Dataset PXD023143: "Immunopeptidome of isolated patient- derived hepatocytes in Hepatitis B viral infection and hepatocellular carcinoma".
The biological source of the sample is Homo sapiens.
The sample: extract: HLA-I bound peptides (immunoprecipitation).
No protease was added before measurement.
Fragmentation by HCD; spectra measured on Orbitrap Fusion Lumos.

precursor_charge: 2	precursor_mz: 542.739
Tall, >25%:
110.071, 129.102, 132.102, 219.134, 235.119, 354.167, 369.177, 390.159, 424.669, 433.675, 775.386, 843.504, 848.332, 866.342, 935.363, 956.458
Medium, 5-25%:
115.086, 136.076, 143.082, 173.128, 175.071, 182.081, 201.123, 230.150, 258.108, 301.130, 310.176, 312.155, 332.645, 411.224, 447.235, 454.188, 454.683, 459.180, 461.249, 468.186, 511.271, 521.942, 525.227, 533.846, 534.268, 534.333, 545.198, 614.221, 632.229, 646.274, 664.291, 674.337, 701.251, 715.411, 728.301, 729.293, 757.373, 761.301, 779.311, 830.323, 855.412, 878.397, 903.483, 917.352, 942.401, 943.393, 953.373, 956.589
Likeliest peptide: HPHYEDSSL
Estimated confidence: 99%
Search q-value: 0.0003 | Taxon: Homo sapiens
What each peak is: 219.134 y2, 235.119 b2, 390.159 b6(2+), 132.102 y1, 424.669 b7-18(2+), 935.363 b8-18, 848.332 b7-18, 433.675 b7(2+), 110.071 H immonium, 354.167 b3-18, 866.342 b7, 953.373 b8, 468.186 b8-18(2+), 761.301 b6-18, 136.076 Y immonium, 545.198 internal-HYED, 301.130 internal-HY, 779.311 b6, 201.123 y2-18, 332.645 b5(2+), 175.071 internal-SS, 646.274 b5-18
Probably mixed in: KTDESLTKY [z=2] - 182.081 y1, 230.150 b2, 310.176 y2, 411.224 y3, 674.337 b6, 775.386 b7, 855.412 y7, 903.483 b8, 956.458 y8